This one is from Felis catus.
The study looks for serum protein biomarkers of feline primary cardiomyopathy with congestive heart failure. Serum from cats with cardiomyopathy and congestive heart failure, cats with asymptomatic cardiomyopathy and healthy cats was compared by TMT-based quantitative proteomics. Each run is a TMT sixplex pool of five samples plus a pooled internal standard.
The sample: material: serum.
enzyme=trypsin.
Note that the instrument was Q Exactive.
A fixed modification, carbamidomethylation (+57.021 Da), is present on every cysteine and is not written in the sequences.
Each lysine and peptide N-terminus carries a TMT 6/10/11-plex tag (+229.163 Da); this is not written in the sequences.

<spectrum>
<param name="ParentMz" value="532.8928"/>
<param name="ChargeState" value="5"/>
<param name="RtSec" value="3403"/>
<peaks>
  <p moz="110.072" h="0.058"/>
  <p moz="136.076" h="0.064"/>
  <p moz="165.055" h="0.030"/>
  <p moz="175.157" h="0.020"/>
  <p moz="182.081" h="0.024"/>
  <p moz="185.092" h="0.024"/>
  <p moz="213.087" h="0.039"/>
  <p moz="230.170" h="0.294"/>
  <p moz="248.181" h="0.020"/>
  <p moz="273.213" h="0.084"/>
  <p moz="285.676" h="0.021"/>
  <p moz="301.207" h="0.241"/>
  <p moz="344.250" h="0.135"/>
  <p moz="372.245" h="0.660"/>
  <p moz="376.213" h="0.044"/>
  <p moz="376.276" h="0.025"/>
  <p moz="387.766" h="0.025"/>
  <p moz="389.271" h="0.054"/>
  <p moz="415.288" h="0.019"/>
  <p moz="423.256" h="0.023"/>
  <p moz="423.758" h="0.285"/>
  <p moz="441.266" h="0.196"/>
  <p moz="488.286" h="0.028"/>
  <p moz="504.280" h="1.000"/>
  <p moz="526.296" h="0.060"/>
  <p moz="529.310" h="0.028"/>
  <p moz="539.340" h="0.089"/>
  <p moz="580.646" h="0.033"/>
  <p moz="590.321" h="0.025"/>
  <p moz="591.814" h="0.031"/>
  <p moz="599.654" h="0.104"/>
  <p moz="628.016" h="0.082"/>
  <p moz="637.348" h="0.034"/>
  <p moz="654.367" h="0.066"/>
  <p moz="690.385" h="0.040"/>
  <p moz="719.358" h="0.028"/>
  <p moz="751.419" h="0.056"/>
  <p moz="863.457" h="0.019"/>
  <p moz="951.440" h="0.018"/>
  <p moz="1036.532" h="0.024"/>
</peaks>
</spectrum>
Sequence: SGKDPNHYRPEGLPDKY
Conf.: 99%
Runners-up: nothing close
PTMs: only the fixed ones
Elemental formula: C111[13C]12H189N28[15N]3O34
Calculated monoisotopic mass: 2659.4327 Da
Precursor mass error: -1.9 ppm
Intensity explained: 28%
Backbone bonds with an ion: 8 of 16
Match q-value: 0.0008
Protein: Serum amyloid A protein (SAA, Q1T772)
Organism: Felis catus
Precursor neutral mass: 2659.428 Da
What each peak is: imm H = 110.07 | imm Y = 136.08 | y1+ = 182.08 | whole tag = 230.17 | y4++ = 376.21 | b4++ = 423.76 | b6++ = 529.31 | y2+ = 539.34 | b11+++ = 580.65 | b12+++ = 599.65 | b13+++ = 637.35 | y3+ = 654.37 | y4+ = 751.42